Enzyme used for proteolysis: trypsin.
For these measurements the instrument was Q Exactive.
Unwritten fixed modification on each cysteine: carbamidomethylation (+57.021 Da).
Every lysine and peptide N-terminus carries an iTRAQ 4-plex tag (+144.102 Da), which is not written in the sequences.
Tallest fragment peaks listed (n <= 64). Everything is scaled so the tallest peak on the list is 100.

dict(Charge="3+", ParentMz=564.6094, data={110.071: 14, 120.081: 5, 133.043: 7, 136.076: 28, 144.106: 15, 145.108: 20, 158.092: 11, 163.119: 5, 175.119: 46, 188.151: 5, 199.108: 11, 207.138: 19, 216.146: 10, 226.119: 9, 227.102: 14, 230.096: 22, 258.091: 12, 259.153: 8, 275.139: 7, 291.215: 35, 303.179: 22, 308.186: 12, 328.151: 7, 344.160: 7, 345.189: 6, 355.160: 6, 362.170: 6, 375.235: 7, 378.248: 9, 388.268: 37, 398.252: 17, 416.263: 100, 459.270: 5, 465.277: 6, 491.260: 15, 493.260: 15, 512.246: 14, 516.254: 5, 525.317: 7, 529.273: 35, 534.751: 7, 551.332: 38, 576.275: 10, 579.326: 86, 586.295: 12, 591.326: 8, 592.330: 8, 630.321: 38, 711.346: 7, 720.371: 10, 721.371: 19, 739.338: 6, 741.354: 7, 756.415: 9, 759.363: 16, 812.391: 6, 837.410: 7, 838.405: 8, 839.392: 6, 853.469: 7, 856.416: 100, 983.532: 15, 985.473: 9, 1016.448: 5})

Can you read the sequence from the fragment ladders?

Neutral precursor mass: 1690.806 Da, from m/z 564.6094 at charge 3+.

Beginning at water plus a proton (19.018), read the y ions from the C-terminus:
y1 175.119: +156.101 = R
y ion 529.273: +354.154 = an open gap
y ion 630.321: +101.048 = T
y ion 759.363: +129.042 = E
y ion 856.416: +97.053 = P
y ion 1016.448: +160.032 = C(+57.02)
Spacing between the final y ion and MH+: 675.37 = an open gap

Stepping through the b ions from the N-terminus, beginning from a proton (1.007):
b1 216.146: +215.139 = A with the terminal +144.10
b2 303.179: +87.033 = S
b3 416.263: +113.084 = L/I
b4 579.326: +163.063 = Y

Across the two ladders, b 579.326 to the complement of y 1016.448: 97.05 = P

So far the sequence reads ASLYPCPET(354.154 Da)R, with masses in place of the unread parts. L = Leu or Ile.

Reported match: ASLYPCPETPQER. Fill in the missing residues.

354.154 = PQE (calculated 354.154)
The whole peptide comes to 1690.811 Da, against 1690.806 measured.

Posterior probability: 99%
Annotation:
y1+: 175.12
y4+: 529.27
y5+: 630.32
y6+: 759.36
y7+: 856.42
y8+: 1016.45
b1+: 216.15
b2+: 303.18
b3+: 416.26
b4+: 579.33
y1-NH3+: 158.09
y4-NH3+: 512.25
y6-H2O+: 741.35
y7-H2O+: 838.41
y7-NH3+: 839.39
b3-H2O+: 398.25
a1+: 188.15
a3+: 388.27
a4+: 551.33
int TP: 199.11
int PQ: 226.12
int PE: 227.10
int PC-CO: 230.10
int PC: 258.09
int PET: 328.15
int PQE: 355.16
immonium C(cam): 133.04
immonium Y: 136.08
cleaved tag: 145.11